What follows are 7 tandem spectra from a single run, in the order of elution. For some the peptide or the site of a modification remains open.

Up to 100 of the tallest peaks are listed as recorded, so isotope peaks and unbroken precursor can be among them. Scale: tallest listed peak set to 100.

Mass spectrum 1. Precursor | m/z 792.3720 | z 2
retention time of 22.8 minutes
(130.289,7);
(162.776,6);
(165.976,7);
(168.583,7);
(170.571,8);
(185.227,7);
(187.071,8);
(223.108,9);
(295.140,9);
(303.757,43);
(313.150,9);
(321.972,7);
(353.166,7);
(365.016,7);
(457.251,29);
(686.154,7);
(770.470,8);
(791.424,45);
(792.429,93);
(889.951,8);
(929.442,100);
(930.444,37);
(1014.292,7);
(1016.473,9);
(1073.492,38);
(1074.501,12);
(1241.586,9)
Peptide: GEVGPAGSP(ox)GSSGAPGQR
Estimated confidence: 0.35
Lower-ranked matches: other 0.65
Matched peaks: 929.442 (y10); 1073.492 (y12); 930.444 (y10 13C); 457.251 (y4); 1074.501 (y12 13C); 313.150 (internal-PAGS); 1016.473 (y11); 1241.586 (y14); 187.071 (b2)

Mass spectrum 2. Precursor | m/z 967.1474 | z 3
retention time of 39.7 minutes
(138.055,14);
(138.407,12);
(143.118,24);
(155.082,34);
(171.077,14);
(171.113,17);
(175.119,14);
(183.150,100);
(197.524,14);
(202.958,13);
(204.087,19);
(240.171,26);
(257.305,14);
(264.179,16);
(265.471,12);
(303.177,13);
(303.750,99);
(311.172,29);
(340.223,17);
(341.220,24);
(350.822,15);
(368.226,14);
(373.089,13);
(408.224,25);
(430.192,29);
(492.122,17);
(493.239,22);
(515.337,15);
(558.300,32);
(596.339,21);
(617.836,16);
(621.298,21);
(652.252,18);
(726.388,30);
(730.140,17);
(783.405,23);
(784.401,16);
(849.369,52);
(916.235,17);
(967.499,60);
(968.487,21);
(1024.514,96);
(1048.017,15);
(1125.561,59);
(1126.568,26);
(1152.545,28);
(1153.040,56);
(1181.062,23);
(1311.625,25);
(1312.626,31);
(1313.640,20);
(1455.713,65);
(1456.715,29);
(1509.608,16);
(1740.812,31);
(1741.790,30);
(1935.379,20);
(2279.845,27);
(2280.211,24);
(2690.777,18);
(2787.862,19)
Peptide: GLTGPIGP(ox)P(ox)GPAGAP(ox)GDKGETGPSGPAGPTGAR
Estimated confidence: 0.20
Lower-ranked matches: GLTGPIGPP(ox)GP(ox)AGAP(ox)GDKGETGPSGPAGPTGAR 0.20; other 0.60
Matched peaks under the best match: 1024.514 (y12); 1125.561 (y13); 1153.040 (y26^2 13C); 558.300 (y6); 1312.626 (y15 13C); 726.388 (y8); 430.192 (internal-DKGE); 311.172 (b4-H2O); 1152.545 (y26^2); 1126.568 (y13 13C); 408.224 (b5-H2O); 1311.625 (y15); 143.118 (a2); 1181.062 (y27^2); 783.405 (y9); 596.339 (b7); 1313.640 (y15 13C2); 171.113 (b2); 784.401 (y9 13C); 175.119 (y1); 303.177 (y3)

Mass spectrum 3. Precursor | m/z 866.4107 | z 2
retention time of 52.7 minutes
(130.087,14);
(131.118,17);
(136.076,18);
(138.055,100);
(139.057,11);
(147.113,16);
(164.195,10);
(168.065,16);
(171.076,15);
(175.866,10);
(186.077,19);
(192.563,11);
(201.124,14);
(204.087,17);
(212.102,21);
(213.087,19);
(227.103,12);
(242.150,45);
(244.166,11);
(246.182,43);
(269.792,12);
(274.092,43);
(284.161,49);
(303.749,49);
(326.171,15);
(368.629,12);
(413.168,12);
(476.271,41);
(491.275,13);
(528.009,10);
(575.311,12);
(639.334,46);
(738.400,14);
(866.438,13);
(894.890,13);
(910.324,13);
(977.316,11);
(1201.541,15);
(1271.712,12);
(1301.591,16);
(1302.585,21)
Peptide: STLQTMESDVYTEVK selected as M+1
Estimated confidence: 0.85
Lower-ranked matches: other 0.15
Modifications: none; Chemical formula: C73H119N17O29S; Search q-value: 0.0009; Taxon: Equus caballus; Order not fixed by the main ion series: S1-Q4, T5-D9, T12-E13
Matched peaks: 284.161 (b3-H2O); 639.334 (y5); 246.182 (y2); 476.271 (y4); 1302.585 (y11 13C); 136.076 (immonium Y); 147.113 (y1); 1301.591 (y11); 171.076 (b2-H2O); 738.400 (y6); 130.087 (y1-NH3)

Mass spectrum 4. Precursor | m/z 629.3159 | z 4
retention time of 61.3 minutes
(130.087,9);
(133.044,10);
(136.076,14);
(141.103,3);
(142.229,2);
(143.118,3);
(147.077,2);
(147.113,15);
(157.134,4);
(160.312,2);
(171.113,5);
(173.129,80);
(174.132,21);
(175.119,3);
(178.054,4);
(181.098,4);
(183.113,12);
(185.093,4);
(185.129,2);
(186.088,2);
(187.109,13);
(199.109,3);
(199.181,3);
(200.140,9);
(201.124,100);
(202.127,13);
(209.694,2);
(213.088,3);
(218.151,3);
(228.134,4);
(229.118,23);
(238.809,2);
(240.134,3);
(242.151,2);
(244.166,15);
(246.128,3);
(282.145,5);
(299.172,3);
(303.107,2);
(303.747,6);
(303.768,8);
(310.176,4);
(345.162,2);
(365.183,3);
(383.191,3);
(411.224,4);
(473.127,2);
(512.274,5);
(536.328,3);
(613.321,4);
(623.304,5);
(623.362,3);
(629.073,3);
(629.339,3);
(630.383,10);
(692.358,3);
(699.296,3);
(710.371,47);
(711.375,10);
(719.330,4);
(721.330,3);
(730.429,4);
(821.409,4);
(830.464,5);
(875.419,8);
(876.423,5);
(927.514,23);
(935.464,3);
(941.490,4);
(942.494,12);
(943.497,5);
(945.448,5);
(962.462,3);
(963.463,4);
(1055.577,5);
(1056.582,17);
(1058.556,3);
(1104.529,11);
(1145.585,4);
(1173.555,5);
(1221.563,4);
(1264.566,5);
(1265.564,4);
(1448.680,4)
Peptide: DLLFRDDTQC(cam)LANLQPTTTYK selected as M+1
Estimated confidence: 0.98
Modifications: carbamidomethylation on C10; Chemical formula: C109H173N29O37S; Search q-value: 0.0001; Order not fixed by the main ion series: D1-L2, L3-D7, T8-Q9, L11-A12, N13-Q15
Matched peaks: 201.124 (a2); 710.371 (y6); 229.118 (b2); 147.113 (y1); 136.076 (immonium Y); 202.127 (a2 13C); 1104.529 (b9); 133.044 (immonium C(cam)); 711.375 (y6 13C); 200.140 (internal-NL-CO); 130.087 (y1-NH3); 875.419 (b7); 512.274 (y4); 876.423 (b7 13C); 171.113 (internal-PT-CO); 1264.566 (b10); 613.321 (y5); 310.176 (y2); 411.224 (y3); 821.409 (y7-NH3); 1265.564 (b10 13C); 157.134 (internal-LA-CO); 1448.680 (b12); 181.098 (internal-PT-H2O); 228.134 (internal-NL); 199.109 (internal-PT); 299.172 (internal-LAN); 692.358 (y6-H2O); 147.077 (y2-NH3^2); 186.088 (internal-AN); 185.129 (internal-LA); 345.162 (internal-C(cam)LA); 242.151 (internal-LQ)

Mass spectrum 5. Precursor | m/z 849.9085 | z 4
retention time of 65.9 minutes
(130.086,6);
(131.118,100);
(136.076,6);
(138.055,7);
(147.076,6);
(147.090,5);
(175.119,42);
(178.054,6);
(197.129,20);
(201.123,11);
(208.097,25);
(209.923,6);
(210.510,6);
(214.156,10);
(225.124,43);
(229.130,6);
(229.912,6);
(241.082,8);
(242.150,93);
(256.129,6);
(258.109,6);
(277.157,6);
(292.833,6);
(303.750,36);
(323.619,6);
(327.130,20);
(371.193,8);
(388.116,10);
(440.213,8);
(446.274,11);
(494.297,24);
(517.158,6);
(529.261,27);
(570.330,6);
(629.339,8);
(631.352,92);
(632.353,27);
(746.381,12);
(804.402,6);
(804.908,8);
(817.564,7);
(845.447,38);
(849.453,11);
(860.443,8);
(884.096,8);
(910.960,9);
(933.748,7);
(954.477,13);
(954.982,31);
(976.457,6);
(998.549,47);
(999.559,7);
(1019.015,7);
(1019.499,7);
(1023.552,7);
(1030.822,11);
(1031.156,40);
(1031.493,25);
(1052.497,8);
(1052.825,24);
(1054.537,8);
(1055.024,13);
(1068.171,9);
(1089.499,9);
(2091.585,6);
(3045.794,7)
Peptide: LQEEM(ox)VQREEAESTLQSFRQDVDNASLAR selected as M+1
Estimated confidence: 0.55
Lower-ranked matches: LQEEM(ox)VQREEAESTLQSFRQ(deam)DVDNASLAR 0.10; LQEEM(ox)VQREEAESTLQ(deam)SFRQDVDNASLAR 0.10; LQEEM(ox)VQ(deam)REEAESTLQSFRQDVDNASLAR 0.05; other 0.20
Matched peaks under the best match: 242.150 (b2); 631.352 (y6); 225.124 (b2-NH3); 175.119 (y1); 845.447 (y8); 954.982 (y17^2 13C); 632.353 (y6 13C); 954.477 (y17^2); 746.381 (y7); 446.274 (y4); 214.156 (a2); 910.960 (y16^2); 860.443 (y15^2); 371.193 (b3); 1019.015 (y18^2); 229.130 (y2-NH3)

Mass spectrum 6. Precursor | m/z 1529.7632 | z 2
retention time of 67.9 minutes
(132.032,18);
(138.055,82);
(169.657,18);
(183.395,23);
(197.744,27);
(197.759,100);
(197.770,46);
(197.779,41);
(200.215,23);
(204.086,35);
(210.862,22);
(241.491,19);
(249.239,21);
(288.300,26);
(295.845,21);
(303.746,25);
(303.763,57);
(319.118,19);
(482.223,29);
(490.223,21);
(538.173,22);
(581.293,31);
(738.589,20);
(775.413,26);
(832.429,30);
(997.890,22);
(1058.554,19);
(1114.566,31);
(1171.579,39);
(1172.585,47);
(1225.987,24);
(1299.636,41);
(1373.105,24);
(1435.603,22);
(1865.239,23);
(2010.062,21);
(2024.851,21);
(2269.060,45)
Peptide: ELEQVC(cam)NPIITGLYQGAGGPGAGGFGAQAPK selected as M+1
Estimated confidence: 0.60
Lower-ranked matches: other 0.40
Matched peaks: 1172.585 (y14 13C); 1299.636 (y16); 1171.579 (y14); 581.293 (b5-H2O); 1114.566 (y13); 832.429 (y9); 482.223 (b4-H2O); 775.413 (y8)

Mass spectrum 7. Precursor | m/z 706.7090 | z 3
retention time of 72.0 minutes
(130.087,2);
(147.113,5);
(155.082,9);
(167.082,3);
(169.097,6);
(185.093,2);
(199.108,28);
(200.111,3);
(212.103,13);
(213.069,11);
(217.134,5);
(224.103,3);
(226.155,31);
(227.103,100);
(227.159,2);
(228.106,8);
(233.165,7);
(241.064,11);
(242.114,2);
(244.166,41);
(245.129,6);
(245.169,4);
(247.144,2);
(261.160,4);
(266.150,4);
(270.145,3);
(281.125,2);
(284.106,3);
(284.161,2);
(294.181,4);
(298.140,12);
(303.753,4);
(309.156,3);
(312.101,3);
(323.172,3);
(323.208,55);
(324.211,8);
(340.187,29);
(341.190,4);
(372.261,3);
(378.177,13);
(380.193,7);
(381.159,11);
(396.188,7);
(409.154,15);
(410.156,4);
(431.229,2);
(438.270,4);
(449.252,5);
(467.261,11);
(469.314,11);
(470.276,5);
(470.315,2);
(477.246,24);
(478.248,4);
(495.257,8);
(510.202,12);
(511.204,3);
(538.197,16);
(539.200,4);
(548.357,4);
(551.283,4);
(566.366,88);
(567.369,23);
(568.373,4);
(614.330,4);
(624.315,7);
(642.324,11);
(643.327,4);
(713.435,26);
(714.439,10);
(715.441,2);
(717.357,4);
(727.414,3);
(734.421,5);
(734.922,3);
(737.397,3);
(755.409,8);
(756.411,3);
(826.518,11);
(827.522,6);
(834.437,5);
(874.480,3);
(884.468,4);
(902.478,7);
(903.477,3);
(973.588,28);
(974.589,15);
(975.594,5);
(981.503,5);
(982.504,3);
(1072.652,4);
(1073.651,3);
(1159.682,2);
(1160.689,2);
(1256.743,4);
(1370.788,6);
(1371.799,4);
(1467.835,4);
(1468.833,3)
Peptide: C(pyrocam)PAPELPGGPSVFIFPPKPK
Estimated confidence: 0.75
Lower-ranked matches: other 0.25
Matched peaks: 566.366 (y5); 323.208 (internal-PPK); 244.166 (y2); 226.155 (y2-H2O); 340.187 (internal-PEL); 973.588 (y8); 713.435 (y6); 567.369 (y5 13C); 538.197 (b5); 409.154 (b4); 974.589 (y8 13C); 212.103 (internal-PGG); 298.140 (internal-APE); 510.202 (a5); 469.314 (y4); 826.518 (y7); 213.069 (a2); 241.064 (b2); 381.159 (a4); 714.439 (y6 13C); 495.257 (internal-PGGPSV); 324.211 (internal-PPK 13C); 396.188 (internal-PGGPS); 1370.788 (y13); 827.522 (y7 13C); 470.276 (internal-FPPK); 975.594 (y8 13C2); 147.113 (y1); 734.421 (y14^2); 1371.799 (y13 13C); 551.283 (internal-PELPGG); 341.190 (internal-PEL 13C); 1072.652 (y9); 568.373 (y5 13C2); 1256.743 (y11); 245.169 (y2 13C); 539.200 (b5 13C); 1467.835 (y14); 410.156 (b4 13C); 266.150 (internal-PAP); 224.103 (internal-GPS-H2O); 309.156 (internal-PGGP); 1468.833 (y14 13C); 312.101 (b3); 511.204 (a5 13C); 734.922 (y14^2 13C); 372.261 (y3); 284.106 (a3); 1073.651 (y9 13C); 227.159 (y2-H2O 13C); 715.441 (y6 13C2); 470.315 (y4 13C); 130.087 (y1-NH3); 242.114 (internal-GPS); 1160.689 (y10 13C); 431.229 (internal-PSVF); 284.161 (internal-PSV); 1159.682 (y10)

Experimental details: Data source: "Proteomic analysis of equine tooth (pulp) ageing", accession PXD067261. Sample source (organism): Equus caballus. Sample conditions: material: dental pulp of cheek tooth; extract: guanidine hydrochloride extract. The proteins had been digested by trypsin. MS/MS acquired on Q Exactive HF.